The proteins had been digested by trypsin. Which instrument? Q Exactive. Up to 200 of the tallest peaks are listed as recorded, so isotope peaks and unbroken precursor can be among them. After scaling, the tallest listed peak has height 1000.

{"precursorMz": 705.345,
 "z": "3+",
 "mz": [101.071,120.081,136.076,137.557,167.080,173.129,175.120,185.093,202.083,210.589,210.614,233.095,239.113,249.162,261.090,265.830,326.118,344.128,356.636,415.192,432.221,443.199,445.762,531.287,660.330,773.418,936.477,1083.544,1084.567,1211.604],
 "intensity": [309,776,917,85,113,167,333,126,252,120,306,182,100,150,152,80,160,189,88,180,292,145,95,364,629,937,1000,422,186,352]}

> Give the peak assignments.
y1 +R 175.12
y3 +QE 432.22
y4 +V 531.29
y5 +E 660.33
y6 +L 773.42
y7 +Y 936.48
y8 +F 1083.54
y9 +Q 1211.60
b2 +EM 261.09
y3-NH3 415.19
b3-H2O 344.13
b4-H2O 443.20
a2 233.10
int. SN 202.08
imm. Q 101.07
imm. F 120.08
imm. Y 136.08

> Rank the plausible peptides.
EMTVSNIQQFYLEVQER (0.99)

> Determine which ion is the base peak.
That peak, m/z 936.477, is y7: the last 7 residues (YLEVQER), charge 1+.

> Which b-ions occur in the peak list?
b2.

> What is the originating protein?
DEAD-box ATP-dependent RNA helicase CshA (cshA, P96614), residues 210 to 226.